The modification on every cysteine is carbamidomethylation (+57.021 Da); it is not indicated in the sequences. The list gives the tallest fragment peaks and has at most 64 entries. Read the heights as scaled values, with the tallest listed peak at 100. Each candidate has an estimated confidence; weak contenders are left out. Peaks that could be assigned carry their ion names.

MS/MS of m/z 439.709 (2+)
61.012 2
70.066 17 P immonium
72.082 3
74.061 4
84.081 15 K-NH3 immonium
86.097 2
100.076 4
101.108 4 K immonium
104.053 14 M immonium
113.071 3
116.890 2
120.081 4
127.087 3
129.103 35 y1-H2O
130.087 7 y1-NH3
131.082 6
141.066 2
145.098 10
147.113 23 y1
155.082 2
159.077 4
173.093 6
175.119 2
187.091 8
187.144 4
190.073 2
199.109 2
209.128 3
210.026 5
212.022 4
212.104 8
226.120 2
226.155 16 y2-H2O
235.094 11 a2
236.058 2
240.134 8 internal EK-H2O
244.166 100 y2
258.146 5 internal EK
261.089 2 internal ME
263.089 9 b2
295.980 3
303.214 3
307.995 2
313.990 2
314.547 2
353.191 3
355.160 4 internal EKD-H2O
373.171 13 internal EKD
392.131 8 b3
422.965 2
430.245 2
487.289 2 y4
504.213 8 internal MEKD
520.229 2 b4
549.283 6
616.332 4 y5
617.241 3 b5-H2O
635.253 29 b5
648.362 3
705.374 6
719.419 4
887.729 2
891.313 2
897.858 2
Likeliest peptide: MMEKDPK, probability 0.99
Molecular formula: C36H63N9O12S2
Calculated mass: 877.4038 Da
Precursor neutral mass: 877.403 Da

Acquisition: Sample source (organism): Staphylococcus aureus. The study examines how the atypical small RNA RsaC of Staphylococcus aureus controls the oxidative stress response, manganese import and nutritional immunity. Label-free proteomics compared cytoplasmic proteins of tested strains grown for 6 h in BHI or in manganese-depleted (chelex-treated) BHI with or without added MnCl2. Sample conditions: material: cytoplasmic proteins; method: label-free nanoLC-MS/MS. enzyme=trypsin.